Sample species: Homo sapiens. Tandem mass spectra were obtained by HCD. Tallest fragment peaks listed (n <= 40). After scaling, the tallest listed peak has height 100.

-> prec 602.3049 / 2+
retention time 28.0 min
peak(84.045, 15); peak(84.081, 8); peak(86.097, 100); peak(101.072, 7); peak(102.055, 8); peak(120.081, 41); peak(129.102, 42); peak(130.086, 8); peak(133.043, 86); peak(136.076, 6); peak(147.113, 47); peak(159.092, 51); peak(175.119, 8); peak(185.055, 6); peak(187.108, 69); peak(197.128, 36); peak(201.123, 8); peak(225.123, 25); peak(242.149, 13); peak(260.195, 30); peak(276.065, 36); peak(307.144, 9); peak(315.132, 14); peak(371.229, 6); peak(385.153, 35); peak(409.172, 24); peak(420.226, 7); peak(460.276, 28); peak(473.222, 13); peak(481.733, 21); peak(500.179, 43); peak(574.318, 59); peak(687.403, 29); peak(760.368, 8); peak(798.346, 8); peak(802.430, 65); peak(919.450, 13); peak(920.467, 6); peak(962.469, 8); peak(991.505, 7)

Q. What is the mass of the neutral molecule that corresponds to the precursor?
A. Take the m/z, subtract 1.00728, multiply what remains by 2, and you get 1202.595 Da.

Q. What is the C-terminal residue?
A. That is lysine (K).

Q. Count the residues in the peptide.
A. It has 10 residues.

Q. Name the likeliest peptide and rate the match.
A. QLC(cam)DLNAELK
ID confidence: 99%
Lower-ranked matches: none found

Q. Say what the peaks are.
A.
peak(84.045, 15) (imm(E-H2O)); peak(84.081, 8) (imm(K-NH3)); peak(86.097, 100) (imm(L/I)); peak(101.072, 7) (a1); peak(102.055, 8) (imm(E)); peak(120.081, 41) (?); peak(129.102, 42) (y1-H2O); peak(130.086, 8) (y1-NH3); peak(133.043, 86) (imm(C(cam))); peak(136.076, 6) (?); peak(147.113, 47) (y1); peak(159.092, 51) (?); peak(175.119, 8) (?); peak(185.055, 6) (?); peak(187.108, 69) (?); peak(197.128, 36) (?); peak(201.123, 8) (?); peak(225.123, 25) (b2-NH3); peak(242.149, 13) (b2); peak(260.195, 30) (y2); peak(276.065, 36) (int(C(cam)D)); peak(307.144, 9) (?); peak(315.132, 14) (int(NAE)); peak(371.229, 6) (y3-H2O); peak(385.153, 35) (b3-NH3); peak(409.172, 24) (?); peak(420.226, 7) (?); peak(460.276, 28) (y4); peak(473.222, 13) (y8-NH3++); peak(481.733, 21) (y8++); peak(500.179, 43) (b4-NH3); peak(574.318, 59) (y5); peak(687.403, 29) (y6); peak(760.368, 8) (?); peak(798.346, 8) (b7-NH3); peak(802.430, 65) (y7); peak(919.450, 13) (?); peak(920.467, 6) (?); peak(962.469, 8) (?); peak(991.505, 7) (?)

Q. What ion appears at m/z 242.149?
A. The ion observed at m/z 242.149 is b2. It represents the first 2 residues (QL), charge 1+.